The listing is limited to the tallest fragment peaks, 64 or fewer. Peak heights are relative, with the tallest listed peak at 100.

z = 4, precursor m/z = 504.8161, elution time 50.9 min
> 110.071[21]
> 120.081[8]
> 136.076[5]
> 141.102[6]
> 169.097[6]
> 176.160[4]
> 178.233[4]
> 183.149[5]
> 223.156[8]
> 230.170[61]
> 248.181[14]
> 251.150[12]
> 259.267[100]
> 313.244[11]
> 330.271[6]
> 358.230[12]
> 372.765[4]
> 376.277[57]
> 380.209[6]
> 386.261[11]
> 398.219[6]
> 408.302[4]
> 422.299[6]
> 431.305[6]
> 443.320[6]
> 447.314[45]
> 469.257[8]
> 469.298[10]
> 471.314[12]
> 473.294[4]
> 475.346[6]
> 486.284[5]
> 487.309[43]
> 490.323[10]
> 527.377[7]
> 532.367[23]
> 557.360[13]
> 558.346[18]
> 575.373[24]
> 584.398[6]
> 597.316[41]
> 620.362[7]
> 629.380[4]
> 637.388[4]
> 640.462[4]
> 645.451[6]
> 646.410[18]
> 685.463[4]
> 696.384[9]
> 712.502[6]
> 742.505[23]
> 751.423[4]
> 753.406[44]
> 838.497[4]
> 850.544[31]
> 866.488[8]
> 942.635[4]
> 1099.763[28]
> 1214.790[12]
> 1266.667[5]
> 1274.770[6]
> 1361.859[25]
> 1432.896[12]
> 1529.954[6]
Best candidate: EK(+229.16)PAFDK(+229.16)PLGVK(+229.16) (0.99)
Calculated mass: 2015.2388 Da
Precursor mass error: -1.7 ppm
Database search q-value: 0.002
Protein: Pyruvate carboxylase (pyc, Q9KWU4)
Location: 490-501
Organism: Bacillus subtilis
Identified fragments: 230.170 [tag ion]; 376.277 [y1]; 487.309 [b2]; 1099.763 [y6]; 1361.859 [y8]; 742.505 [y5]; 532.367 [y3]; 1214.790 [y7]; 1432.896 [y9]; 469.298 [b2-H2O]; 120.081 [immonium F]; 620.362 [internal FDK(+229.16)]; 645.451 [y4]; 1529.954 [y10]; 475.346 [y2]; 637.388 [b4-H2O]

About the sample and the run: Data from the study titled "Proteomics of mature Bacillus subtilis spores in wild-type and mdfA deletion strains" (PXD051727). The sample originates from Bacillus subtilis PY79. The sample: strain: PY79; material: mature spores; extract: high pH reversed-phase peptide fraction; fraction: 6. Digested with trypsin. Which instrument? Orbitrap Fusion.